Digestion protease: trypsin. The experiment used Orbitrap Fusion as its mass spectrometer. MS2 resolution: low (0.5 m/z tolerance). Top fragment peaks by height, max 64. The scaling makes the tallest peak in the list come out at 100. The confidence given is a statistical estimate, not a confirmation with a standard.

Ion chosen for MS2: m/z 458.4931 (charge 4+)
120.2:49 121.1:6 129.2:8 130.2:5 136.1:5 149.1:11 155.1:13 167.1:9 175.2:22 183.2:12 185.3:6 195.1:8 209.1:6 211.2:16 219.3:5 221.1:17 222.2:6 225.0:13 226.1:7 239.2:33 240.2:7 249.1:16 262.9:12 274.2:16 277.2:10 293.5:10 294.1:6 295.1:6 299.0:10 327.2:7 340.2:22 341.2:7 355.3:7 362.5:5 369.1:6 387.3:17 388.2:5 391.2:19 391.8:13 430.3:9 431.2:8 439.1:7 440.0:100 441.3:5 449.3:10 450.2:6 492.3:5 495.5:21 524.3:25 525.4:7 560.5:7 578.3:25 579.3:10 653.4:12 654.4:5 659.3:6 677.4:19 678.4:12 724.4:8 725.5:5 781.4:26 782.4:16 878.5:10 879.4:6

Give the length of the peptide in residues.
16 residues in total.

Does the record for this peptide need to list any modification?
No reportable modification.

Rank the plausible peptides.
THPIEVFEPGAEHIVR
Confidence in the match: firm, 99%
Next best: none close

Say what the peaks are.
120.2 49 F immonium
121.1 6 unassigned
129.2 8 unassigned
130.2 5 unassigned
136.1 5 unassigned
149.1 11 unassigned
155.1 13 unassigned
167.1 9 unassigned
175.2 22 y1
183.2 12 unassigned
185.3 6 unassigned
195.1 8 unassigned
209.1 6 unassigned
211.2 16 a2
219.3 5 unassigned
221.1 17 b2-18
222.2 6 unassigned
225.0 13 b4(2+)
226.1 7 unassigned
239.2 33 b2
240.2 7 unassigned
249.1 16 unassigned
262.9 12 y4(2+)
274.2 16 y2
277.2 10 unassigned
293.5 10 unassigned
294.1 6 unassigned
295.1 6 unassigned
299.0 10 unassigned
327.2 7 y5(2+)
340.2 22 unassigned
341.2 7 unassigned
355.3 7 unassigned
362.5 5 unassigned
369.1 6 unassigned
387.3 17 y3
388.2 5 y3+i
391.2 19 y7(2+)
391.8 13 unassigned
430.3 9 unassigned
431.2 8 unassigned
439.1 7 unassigned
440.0 100 y8(2+)
441.3 5 unassigned
449.3 10 b4
450.2 6 unassigned
492.3 5 unassigned
495.5 21 y9-18(2+)
524.3 25 y4
525.4 7 y4+i
560.5 7 unassigned
578.3 25 b5
579.3 10 b5+i
653.4 12 y5
654.4 5 unassigned
659.3 6 b6-18
677.4 19 b6
678.4 12 unassigned
724.4 8 y6
725.5 5 unassigned
781.4 26 y7
782.4 16 y7+i
878.5 10 y8
879.4 6 y8+i

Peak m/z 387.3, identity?
m/z 387.3 is assigned as y3, that is, the last 3 residues (IVR), charge 1+.

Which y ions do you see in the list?
y1, y2, y3, y4, y5, y6, y7 and y8.

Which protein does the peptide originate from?
Neural cell adhesion molecule L1-like protein (CHL1, O00533), residues 1031 to 1046.

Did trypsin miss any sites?
None.